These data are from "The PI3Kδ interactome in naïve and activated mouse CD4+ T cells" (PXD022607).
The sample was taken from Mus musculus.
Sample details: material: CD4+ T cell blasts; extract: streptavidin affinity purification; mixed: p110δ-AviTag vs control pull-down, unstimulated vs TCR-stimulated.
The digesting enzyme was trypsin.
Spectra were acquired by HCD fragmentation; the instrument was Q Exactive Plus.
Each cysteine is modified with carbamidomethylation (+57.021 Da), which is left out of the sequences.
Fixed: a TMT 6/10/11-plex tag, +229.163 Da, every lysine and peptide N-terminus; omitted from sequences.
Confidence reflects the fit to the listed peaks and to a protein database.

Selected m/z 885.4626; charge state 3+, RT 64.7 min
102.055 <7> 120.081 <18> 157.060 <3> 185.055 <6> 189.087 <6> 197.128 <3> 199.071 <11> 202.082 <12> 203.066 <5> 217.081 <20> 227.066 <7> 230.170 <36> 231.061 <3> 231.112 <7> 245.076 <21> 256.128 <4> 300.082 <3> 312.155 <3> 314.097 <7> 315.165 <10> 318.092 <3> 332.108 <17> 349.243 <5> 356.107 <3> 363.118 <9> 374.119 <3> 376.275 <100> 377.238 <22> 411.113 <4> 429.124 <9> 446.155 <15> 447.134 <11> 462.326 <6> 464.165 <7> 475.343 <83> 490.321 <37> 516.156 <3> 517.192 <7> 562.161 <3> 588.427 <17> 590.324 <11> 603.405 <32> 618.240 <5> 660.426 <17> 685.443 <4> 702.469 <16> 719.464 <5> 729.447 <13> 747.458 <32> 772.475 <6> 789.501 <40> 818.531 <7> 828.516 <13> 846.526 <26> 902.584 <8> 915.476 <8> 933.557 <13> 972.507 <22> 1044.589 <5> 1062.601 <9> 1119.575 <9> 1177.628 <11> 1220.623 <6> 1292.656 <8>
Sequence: FIIGSVSEDN(deam)SEDEISNLVK
Probability: 95%
Mods: deamidation on N10
Elemental formula: C110[13C]8H190N24[15N]2O42
Precursor error: -3.0 ppm
Explained intensity: 84%
Bond coverage: 16 of 19
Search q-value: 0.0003
From protein: Acetyl-CoA carboxylase 1 (Acaca, Q5SWU9)
Protein positions: 19-38
Precursor neutral mass: 2653.366 Da
Residues whose order the peaks leave open: S11-E14
Labelled peaks:
376.275 → y(1)
475.343 → y(2)
588.427 → y(3)
702.469 → y(4)
789.501 → y(5)
902.584 → y(6)
377.238 → b(1)
490.321 → b(2)
603.405 → b(3)
660.426 → b(4)
747.458 → b(5)
846.526 → b(6)
933.557 → b(7)
1062.601 → b(8)
1177.628 → b(9)
1292.656 → b(10)
685.443 → y(4)-NH3
772.475 → y(5)-NH3
729.447 → b(5)-H2O
828.516 → b(6)-H2O
1044.589 → b(8)-H2O
349.243 → a(1)
462.326 → a(2)
719.464 → a(5)
818.531 → a(6)
185.055 → internal N(deam)S-H2O
189.087 → internal SE-CO
199.071 → internal SE-H2O
202.082 → internal SN
203.066 → internal N(deam)S
217.081 → internal SE
227.066 → internal ED-H2O
231.061 → internal DN(deam)
245.076 → internal ED
300.082 → internal DN(deam)S-H2O
314.097 → internal SED-H2O
315.165 → internal ISN
318.092 → internal DN(deam)S
332.108 → internal SED
356.107 → internal EDE-H2O
374.119 → internal EDE
447.134 → internal SEDN(deam)
102.055 → imm E
120.081 → imm F
230.170 → intact tag